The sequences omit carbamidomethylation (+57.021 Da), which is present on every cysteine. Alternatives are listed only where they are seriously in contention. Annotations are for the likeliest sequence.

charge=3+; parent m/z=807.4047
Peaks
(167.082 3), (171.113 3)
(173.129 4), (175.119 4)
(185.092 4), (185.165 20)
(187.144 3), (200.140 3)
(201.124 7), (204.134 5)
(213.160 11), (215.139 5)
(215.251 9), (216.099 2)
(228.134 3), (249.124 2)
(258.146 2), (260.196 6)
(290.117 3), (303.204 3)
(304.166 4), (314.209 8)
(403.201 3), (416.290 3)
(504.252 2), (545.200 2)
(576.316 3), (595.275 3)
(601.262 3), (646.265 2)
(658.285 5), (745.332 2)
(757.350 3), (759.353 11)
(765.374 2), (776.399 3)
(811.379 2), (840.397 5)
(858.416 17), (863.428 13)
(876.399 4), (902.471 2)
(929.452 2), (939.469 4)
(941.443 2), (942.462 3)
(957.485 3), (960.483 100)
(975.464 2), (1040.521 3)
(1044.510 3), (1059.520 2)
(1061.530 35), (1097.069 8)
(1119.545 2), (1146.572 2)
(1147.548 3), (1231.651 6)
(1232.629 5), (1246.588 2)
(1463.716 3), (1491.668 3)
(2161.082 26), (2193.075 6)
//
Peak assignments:
| m/z | ion |
|---|---|
| 204.134 | y(2) |
| 303.204 | y(3) |
| 416.290 | y(4) |
| 576.316 | y(5) |
| 776.399 | y(7) |
| 863.428 | y(8) |
| 960.483 | y(9) |
| 1061.530 | y(10) |
| 1231.651 | y(12) |
| 1463.716 | y(14) |
| 213.160 | b(2) |
| 759.353 | b(7) |
| 858.416 | b(8) |
| 957.485 | b(9) |
| 1246.588 | b(12) |
| 942.462 | y(9)-H2O |
| 1044.510 | y(10)-NH3 |
| 840.397 | b(8)-H2O |
| 939.469 | b(9)-H2O |
| 1040.521 | b(10)-H2O |
| 185.165 | a(2) |
| 314.209 | a(3) |
| 167.082 | internal-PS-H2O |
| 171.113 | internal-GI |
| 173.129 | internal-VT-CO |
| 185.092 | internal-PS |
| 187.144 | internal-IT-CO |
| 201.124 | internal-VT |
| 215.139 | internal-IT |
| 290.117 | internal-TMG |
| 403.201 | internal-TMGI |
| 545.200 | internal-PSAEC |
| 658.285 | internal-PSAECI |
Likeliest peptide: VIESSENVVTMGITPSAECIVGK, 99%
Theoretical neutral mass: 2419.1975 Da | Error: -2.1 ppm | From protein: protein-glutamine gamma-glutamyltransferase (f13a1b, Q08CA3) | Measured neutral mass: 2419.192 Da

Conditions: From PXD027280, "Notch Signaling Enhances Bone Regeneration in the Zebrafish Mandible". Sampled organism(s): Danio rerio. Homogenized mandible tissue protein (200 µg) digested by FASP with LysC and trypsin, C18 desalted; nanoUPLC 180 min reversed-phase gradient on Q Exactive HF, positive ESI, Top15 data-dependent HCD. Experimental condition: material: regenerating mandible tissue. Protein digestion was performed with trypsin. Instrument = Q Exactive HF. Fragment m/z values are singly charged equivalents where a charge could be assigned, and as recorded otherwise.